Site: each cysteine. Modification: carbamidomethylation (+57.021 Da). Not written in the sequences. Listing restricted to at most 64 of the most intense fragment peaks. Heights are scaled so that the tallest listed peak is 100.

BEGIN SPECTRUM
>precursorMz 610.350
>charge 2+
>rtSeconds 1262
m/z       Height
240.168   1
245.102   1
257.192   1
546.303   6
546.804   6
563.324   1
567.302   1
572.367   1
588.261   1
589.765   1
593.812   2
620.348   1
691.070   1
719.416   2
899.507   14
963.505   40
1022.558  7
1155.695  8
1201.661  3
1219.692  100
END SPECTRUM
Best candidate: KKPM[Oxidation]VGFIAGR (prob. 99%)
Modifications: oxidation on M4 | Bond coverage: 5 of 10 | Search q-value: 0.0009 | Organism: Caulobacter vibrioides
Identified fragments:
- prec+, 1219.692
- y9+, 963.505
- b8-H2O+, 899.507
- y10++ iso1, 546.804
- y10++, 546.303
- y7+, 719.416
- y5+, 563.324
- y6+, 620.348
- b2-NH3+, 240.168
- b2+, 257.192

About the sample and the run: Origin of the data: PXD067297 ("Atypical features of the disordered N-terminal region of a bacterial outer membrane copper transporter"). This sample is of Caulobacter vibrioides NA1000 origin. Experimental condition: strain: NA1000; medium: PYE. Proteolysis was carried out with trypsin. The mass spectrometer used for acquisition was timsTOF Pro.